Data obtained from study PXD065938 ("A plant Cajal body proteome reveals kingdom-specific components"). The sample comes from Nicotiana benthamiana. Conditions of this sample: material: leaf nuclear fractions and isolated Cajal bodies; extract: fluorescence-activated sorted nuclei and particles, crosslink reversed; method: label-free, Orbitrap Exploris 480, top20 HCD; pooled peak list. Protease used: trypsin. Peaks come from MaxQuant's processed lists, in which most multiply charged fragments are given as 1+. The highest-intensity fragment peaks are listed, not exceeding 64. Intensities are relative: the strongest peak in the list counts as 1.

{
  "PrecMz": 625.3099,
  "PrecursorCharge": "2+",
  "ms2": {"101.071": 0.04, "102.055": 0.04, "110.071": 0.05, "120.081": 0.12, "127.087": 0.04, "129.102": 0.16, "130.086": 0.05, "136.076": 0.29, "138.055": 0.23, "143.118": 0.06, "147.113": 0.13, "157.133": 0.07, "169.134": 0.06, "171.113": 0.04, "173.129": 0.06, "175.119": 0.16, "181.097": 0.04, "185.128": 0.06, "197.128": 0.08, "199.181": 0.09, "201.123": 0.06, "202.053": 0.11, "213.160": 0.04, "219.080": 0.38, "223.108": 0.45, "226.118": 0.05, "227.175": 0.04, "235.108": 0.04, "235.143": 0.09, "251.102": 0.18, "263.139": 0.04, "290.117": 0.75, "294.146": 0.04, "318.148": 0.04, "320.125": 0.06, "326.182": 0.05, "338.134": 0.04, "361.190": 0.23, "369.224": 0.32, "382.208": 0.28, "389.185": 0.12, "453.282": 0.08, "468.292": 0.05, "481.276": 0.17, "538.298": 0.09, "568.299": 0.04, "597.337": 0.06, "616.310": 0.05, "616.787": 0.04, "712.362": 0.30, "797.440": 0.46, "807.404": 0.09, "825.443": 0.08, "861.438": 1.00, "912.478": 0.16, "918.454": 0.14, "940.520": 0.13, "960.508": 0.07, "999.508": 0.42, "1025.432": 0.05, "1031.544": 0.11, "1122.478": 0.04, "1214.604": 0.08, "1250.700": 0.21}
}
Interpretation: SYSSLDEVPPR
Certainty: good, 85%
Other contenders: anything else - speculative, 15%
Calculated monoisotopic mass: 1248.5986 Da
Precursor error: +5.3 ppm
Explained intensity: 29%
Neutral mass: 1248.605 Da
Residues the ladder does not order: S1-Y2
Peaks accounted for: 175.119 is y1 +R | 369.224 is y3 +PP | 468.292 is y4 +V | 597.337 is y5 +E | 712.362 is y6 +D | 825.443 is y7 +L | 912.478 is y8 +S | 999.508 is y9 +S | 251.102 is b2 +SY | 338.134 is b3 +S | 320.125 is b3-H2O | 223.108 is a2 | 616.787 is p-NH3²⁺ | 102.055 is imm E | 136.076 is imm Y
Probably mixed in: AM[+15.9949]AVPVEELM[+15.9949]K (2+, m/z 625.31): 147.113 is y1 | 219.080 is b2 | 290.117 is b3 | 294.146 is y2 | 389.185 is b4 | 861.438 is y7 | 960.508 is y8 | 1031.544 is y9